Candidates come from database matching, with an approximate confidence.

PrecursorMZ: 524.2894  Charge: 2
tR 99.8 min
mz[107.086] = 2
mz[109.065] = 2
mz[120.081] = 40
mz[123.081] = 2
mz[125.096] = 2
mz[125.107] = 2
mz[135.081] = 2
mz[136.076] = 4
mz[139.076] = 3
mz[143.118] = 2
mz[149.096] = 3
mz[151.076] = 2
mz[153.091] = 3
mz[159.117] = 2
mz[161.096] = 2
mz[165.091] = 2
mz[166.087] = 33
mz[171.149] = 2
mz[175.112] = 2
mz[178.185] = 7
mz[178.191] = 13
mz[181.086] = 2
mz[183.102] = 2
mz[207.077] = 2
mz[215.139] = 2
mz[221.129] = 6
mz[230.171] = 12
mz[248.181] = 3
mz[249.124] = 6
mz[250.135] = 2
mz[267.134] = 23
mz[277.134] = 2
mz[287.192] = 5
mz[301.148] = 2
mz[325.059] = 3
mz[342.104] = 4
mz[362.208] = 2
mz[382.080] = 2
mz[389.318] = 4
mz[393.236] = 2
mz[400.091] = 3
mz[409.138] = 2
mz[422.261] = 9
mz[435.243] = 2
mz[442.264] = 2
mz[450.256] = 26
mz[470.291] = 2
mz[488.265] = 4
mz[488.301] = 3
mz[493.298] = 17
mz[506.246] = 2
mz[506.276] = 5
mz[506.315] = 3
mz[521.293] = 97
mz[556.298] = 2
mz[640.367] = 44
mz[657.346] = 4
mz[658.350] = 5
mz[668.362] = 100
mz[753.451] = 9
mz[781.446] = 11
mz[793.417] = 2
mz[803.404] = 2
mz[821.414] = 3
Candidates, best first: {"[+229.1629]-GYAFITF": 0.98}
Modifications: a TMT 6/10/11-plex tag on the N-terminus
Elemental formula: C50[13C]4H75N8[15N]O12
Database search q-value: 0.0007
Source protein: Heterogeneous nuclear ribonucleoprotein R (HNRNPR, O43390)
Protein positions: 207-213
Taxon: Homo sapiens
Peptide ends: one end was not made by the enzyme
Order not fixed by the main ion series: none
Peaks accounted for: y1 = 166.087 | y2 = 267.134 | b1 = 287.192 | b2 = 450.256 | b3 = 521.293 | b4 = 668.362 | b5 = 781.446 | y2-H2O = 249.124 | y3-H2O = 362.208 | a2 = 422.261 | a3 = 493.298 | a4 = 640.367 | a5 = 753.451 | IT internal = 215.139 | imm F = 120.081 | imm Y = 136.076 | tag ion = 230.171

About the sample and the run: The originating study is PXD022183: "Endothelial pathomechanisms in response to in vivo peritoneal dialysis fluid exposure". This sample is of Homo sapiens origin. The protease here was trypsin. Data were collected with HCD fragmentation on Q Exactive.